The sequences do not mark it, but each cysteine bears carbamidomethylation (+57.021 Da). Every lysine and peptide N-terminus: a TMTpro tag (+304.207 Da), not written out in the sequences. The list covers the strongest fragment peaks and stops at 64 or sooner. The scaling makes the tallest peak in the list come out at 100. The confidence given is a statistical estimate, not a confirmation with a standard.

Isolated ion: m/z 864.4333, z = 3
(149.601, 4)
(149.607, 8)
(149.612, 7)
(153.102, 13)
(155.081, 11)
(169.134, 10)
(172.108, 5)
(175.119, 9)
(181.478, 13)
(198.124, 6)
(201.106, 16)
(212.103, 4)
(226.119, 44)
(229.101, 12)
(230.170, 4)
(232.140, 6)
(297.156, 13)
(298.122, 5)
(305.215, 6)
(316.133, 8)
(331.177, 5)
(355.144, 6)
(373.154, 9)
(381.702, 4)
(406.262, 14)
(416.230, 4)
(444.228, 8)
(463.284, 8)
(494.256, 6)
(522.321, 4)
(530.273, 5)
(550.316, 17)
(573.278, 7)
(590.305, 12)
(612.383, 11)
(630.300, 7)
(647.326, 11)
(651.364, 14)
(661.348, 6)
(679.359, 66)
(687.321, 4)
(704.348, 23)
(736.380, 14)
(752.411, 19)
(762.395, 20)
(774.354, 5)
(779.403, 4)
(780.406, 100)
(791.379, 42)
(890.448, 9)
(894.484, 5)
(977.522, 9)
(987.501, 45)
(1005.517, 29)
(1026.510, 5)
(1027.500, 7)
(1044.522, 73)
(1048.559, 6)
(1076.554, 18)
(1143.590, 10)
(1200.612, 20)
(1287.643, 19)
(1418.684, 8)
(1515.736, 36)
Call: TGSETPQAPMSGVGPVSGGPGGFGR (99%)
PTMs: only the fixed ones
Elemental formula: C104[13C]7H176N30[15N]2O37S
Theoretical neutral mass: 2590.2770 Da
Precursor error: +0.4 ppm
Explained intensity: 86%
Bonds covered: 20 of 24
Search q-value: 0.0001
Observed mass: 2590.278 Da
Order not shown by the fragments: P6-Q7, P20-F23
Labelled peaks:
* 780.406 = b5
* 1044.522 = y12
* 679.359 = b4
* 987.501 = y11
* 226.119 = int. PQ
* 791.379 = y9
* 1515.736 = y17
* 1005.517 = b7
* 704.348 = y8
* 762.395 = b5-H2O
* 1200.612 = y14
* 1287.643 = y15
* 752.411 = a5
* 1076.554 = b8
* 550.316 = b3
* 201.106 = int. PM-CO
* 651.364 = a4
* 406.262 = b1
* 297.156 = int. PQA
* 229.101 = int. PM
* 590.305 = y6
* 155.081 = int. GP
* 647.326 = y7
* 1143.590 = y13
* 373.154 = int. PMSG
* 890.448 = y10
* 175.119 = y1
* 977.522 = a7
* 463.284 = b2
* 1418.684 = y16
* 316.133 = int. PMS
* 1027.500 = y12-NH3
* 573.278 = y6-NH3
* 630.300 = y7-NH3
* 494.256 = y11 2+
* 198.124 = int. PQ-CO
* 305.215 = cleaved tag
* 1048.559 = a8
* 661.348 = b4-H2O
* 232.140 = y2
* 298.122 = int. PMS-H2O
* 1026.510 = y12-H2O
* 774.354 = y9-NH3
* 687.321 = y8-NH3
* 522.321 = a3
* 212.103 = int. GGP

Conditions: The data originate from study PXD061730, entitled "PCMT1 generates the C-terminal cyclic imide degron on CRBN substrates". The study covers Homo sapiens and Mus musculus. Recorded for this sample: run type: fraction series; material: hippocampus; tmt channels: wild type and Crbn knockout mice (4 each); fraction: 7. Enzyme used for proteolysis: trypsin. MS/MS on Orbitrap Eclipse, fragmentation by HCD.